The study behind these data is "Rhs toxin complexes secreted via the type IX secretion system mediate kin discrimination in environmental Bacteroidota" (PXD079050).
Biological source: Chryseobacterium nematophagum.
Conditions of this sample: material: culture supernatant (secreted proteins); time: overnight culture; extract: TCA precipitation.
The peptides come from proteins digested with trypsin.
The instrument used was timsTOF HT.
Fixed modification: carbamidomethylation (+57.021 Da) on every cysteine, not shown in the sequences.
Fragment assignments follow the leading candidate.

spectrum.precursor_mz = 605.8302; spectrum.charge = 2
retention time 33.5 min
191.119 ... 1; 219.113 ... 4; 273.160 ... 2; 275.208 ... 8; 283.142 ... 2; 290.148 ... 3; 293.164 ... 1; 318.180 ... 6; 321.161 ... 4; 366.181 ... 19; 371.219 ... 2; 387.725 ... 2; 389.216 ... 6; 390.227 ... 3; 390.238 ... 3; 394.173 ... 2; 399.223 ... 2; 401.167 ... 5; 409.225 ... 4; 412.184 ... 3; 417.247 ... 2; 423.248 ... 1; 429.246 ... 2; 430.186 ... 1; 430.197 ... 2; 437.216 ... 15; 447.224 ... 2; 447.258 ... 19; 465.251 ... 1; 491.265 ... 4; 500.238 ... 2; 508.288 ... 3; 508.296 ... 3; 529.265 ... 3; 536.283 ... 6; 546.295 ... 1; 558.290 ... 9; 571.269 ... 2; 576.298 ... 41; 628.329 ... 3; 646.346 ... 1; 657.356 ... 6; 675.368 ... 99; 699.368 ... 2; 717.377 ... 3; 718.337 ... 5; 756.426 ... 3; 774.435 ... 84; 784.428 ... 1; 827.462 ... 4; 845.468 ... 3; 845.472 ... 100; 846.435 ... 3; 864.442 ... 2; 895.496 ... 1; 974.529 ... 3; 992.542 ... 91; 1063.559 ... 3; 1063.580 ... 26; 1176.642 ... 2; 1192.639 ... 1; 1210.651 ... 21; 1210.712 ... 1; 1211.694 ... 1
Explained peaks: y(2) at 275.208 | y(3) at 390.238 | y(4) at 447.258 | y(5) at 576.298 | y(6) at 675.368 | y(7) at 774.435 | y(7) 2+ at 387.725 | y(8) at 845.472 | y(9) at 992.542 | y(10) at 1063.580 | b(2) at 219.113 | b(3) at 366.181 | b(4) at 437.216 | b(5) at 536.283 | y(4)-H2O at 429.246 | y(5)-H2O at 558.290 | y(6)-H2O at 657.356 | y(7)-H2O at 756.426 | y(8)-H2O at 827.462 | y(9)-H2O at 974.529 | a(2) at 191.119 | a(4) at 409.225 | a(5) at 508.296 | prec at 1210.651 | internal-AFA at 290.148 | internal-FAV at 318.180 | internal-AFAV at 389.216 | internal-AVVE at 399.223 | internal-VEGD at 401.167 | internal-FAVV at 417.247 | internal-EGDK at 430.197
First choice: FAFAVVEGDKK
Posterior probability: 0.99
Runners-up: n/a
Elemental formula: C57H87N13O16; Theoretical neutral mass: 1209.6394 Da; Precursor mass error: +5.3 ppm; Explained intensity: 89%; Measured neutral mass: 1209.646 Da; Residues the ladder does not order: none